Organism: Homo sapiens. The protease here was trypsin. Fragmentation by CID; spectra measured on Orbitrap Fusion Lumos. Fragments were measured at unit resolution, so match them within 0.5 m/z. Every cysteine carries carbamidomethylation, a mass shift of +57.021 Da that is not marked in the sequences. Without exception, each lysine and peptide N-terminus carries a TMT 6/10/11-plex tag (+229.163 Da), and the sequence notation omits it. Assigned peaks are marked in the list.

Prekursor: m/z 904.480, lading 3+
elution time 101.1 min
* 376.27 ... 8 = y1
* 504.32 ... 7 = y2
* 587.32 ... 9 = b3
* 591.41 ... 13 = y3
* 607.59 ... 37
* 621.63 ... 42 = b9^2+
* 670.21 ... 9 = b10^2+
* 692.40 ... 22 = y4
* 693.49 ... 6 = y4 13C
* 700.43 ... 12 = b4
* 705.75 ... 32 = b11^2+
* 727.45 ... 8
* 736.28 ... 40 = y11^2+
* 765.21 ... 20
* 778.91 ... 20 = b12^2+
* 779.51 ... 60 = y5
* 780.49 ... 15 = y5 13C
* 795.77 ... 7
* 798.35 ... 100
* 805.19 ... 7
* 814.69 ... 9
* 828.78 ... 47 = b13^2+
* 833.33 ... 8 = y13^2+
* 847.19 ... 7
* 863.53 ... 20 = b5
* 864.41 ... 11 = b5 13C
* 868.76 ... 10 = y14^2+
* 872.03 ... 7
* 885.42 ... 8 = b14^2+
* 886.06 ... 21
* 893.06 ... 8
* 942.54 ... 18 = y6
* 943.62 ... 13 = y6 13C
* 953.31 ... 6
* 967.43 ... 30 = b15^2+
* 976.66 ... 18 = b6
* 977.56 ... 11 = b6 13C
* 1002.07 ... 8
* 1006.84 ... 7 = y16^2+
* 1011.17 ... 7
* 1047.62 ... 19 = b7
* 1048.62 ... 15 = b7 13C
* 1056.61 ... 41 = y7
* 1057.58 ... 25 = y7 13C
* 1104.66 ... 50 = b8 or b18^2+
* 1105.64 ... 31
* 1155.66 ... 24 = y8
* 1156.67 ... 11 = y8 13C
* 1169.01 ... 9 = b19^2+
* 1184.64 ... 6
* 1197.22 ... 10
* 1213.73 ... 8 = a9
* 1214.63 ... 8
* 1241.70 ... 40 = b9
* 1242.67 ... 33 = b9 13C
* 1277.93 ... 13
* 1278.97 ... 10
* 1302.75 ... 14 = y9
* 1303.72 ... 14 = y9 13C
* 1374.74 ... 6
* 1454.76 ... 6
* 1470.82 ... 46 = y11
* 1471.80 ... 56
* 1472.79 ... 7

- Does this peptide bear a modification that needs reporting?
  Modifications to report: none.

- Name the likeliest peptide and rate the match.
  DNQIYIAGHPAFVNYSTSQK (very high, 99%)

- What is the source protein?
  Heterogeneous nuclear ribonucleoprotein L (HNRNPL, P14866), residues 159 to 178.

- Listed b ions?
  b3, b4, b5, b6, b7, b9, b10, b11, b12, b13, b14, b15 and b19.

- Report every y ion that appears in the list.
  y1, y2, y3, y4, y5, y6, y7, y8, y9, y11, y13, y14 and y16.